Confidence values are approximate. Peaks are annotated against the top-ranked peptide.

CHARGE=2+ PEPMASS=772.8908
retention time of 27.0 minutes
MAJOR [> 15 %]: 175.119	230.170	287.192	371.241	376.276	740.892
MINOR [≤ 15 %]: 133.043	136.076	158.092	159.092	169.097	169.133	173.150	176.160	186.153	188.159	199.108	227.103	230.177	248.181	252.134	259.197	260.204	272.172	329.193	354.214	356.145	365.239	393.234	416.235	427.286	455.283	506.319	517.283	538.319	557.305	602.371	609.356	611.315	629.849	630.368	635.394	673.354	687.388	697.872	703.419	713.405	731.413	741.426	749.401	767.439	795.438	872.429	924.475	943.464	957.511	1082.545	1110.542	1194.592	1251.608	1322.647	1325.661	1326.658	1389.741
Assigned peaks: y1 +R = 175.119, y3 +PV = 371.241, y5 +GE = 557.305, y7 +WE = 872.429, y8 +A = 943.464, b1 +[+229.1629]-G = 287.192, b3 +PA = 455.283, b5 +M[+15.9949]A = 673.354, y1-17 = 158.092, y3-17 = 354.214, y11-64 = 1194.592, b4-64 = 538.319, b5-64 = 609.356, b6-64 = 795.438, b7-64 = 924.475, b9-64 = 1110.542, a1 = 259.197, a3 = 427.286, prec-64^2 = 740.892, immonium W = 159.092, whole tag = 230.170
Peptide call: [+229.1629]-GPAM[+15.9949]AWEGEPVR, probability 99%
Calculated monoisotopic mass: 1543.7656 Da
Precursor mass error: +0.9 ppm
Share of listed intensity explained: 50%
Protein match: Epithelial discoidin domain-containing receptor 1 (Ddr1, A6KT95)
Measured neutral mass: 1543.767 Da

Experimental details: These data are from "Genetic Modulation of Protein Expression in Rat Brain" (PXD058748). The sample under study is from Rattus norvegicus. The protease here was trypsin. Which instrument and fragmentation? Orbitrap Fusion and HCD.